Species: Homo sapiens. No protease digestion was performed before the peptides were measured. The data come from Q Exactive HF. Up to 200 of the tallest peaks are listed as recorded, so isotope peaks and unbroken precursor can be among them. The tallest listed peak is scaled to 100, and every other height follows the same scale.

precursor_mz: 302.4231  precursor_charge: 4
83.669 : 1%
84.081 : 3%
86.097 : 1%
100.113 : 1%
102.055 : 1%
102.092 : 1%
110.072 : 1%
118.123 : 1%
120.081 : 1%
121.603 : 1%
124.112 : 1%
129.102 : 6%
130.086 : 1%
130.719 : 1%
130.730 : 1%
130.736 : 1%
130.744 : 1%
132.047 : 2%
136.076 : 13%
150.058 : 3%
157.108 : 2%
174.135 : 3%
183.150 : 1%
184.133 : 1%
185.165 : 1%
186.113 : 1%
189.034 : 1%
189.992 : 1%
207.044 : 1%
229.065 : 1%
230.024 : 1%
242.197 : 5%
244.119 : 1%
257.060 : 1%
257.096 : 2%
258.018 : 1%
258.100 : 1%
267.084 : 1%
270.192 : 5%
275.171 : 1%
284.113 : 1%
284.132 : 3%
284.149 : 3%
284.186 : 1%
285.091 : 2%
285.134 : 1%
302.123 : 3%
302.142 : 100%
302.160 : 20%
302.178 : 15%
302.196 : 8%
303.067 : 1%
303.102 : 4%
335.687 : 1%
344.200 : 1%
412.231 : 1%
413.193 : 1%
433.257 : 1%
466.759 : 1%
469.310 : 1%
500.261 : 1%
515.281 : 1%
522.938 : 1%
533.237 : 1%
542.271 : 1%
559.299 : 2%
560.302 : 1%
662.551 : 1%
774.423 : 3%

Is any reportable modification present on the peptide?
No, none to report.

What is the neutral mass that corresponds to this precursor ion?
The expression (m/z − 1.00728) × 4 evaluates to 1205.663 Da.

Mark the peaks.
- 136.076: immonium Y
- 129.102: y1-18
- 270.192: b2
- 242.197: a2
- 84.081: immonium K-17
- 774.423: y6
- 559.299: y4
- 412.231: y3
- 275.171: y2
- 120.081: immonium F
- 433.257: b3
- 110.072: immonium H
- 86.097: immonium L/I
- 130.086: y1-17
- 542.271: y4-17
- 335.687: y5-17^2
- 466.759: b7^2
- 413.193: int. FHQ
- 344.200: y5^2
- 500.261: int. SKFH
- 560.302: y4 M+1

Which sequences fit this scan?
RIYSKFHQK
Confidence: near certain

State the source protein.
Protein MMS22-like (MMS22L, Q6ZRQ5), residues 510 to 518.

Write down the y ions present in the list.
y2, y3, y4, y5 and y6.

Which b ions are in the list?
b2, b3 and b7.

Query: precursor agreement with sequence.
Taking 302.4240 as the calculated m/z, the error equals -3.0 ppm.